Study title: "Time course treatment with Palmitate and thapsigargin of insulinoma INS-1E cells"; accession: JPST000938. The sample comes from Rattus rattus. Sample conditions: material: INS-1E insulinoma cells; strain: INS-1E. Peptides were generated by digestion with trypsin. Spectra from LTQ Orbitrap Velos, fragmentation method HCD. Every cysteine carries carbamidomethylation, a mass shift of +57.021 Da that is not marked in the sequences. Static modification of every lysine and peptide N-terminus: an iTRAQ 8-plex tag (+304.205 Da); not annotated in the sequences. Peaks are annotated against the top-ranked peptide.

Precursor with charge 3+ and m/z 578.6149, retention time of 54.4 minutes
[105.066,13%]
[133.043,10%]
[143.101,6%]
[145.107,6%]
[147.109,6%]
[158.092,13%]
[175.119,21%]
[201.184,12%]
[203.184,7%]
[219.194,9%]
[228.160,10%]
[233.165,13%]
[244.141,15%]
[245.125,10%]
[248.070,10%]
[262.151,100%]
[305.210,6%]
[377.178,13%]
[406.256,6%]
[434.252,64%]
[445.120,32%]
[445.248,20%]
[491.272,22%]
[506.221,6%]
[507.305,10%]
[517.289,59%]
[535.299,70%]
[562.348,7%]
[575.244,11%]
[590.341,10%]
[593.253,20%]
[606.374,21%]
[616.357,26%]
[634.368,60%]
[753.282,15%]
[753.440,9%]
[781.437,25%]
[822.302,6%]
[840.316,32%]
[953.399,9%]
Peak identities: y_1 at 175.119, y_2 at 262.151, y_3 at 377.178, y_4 at 506.221, y_5 at 593.253, y_6 at 753.282, y_7 at 840.316, y_8 at 953.399, b_1 at 434.252, b_2 at 535.299, b_3 at 634.368, b_4 at 781.437, y_1-NH3 at 158.092, y_2-H2O at 244.141, y_2-NH3 at 245.125, y_5-H2O at 575.244, y_7-H2O at 822.302, b_2-H2O at 517.289, b_3-H2O at 616.357, a_1 at 406.256, a_2 at 507.305, a_3 at 606.374, a_4 at 753.440, int(SC) at 248.070, immonium C(cam) at 133.043, intact tag at 305.210
Plausible peptides:
1. ETVFLSCSEDSR (0.99)
Mods: only the fixed ones | Molecular formula: C65[13C]7H116N19[15N]O27S | Precursor error: -0.9 ppm | Intensity explained: 79% | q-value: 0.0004 | Observed mass: 1732.823 Da | Residues whose order the peaks leave open: none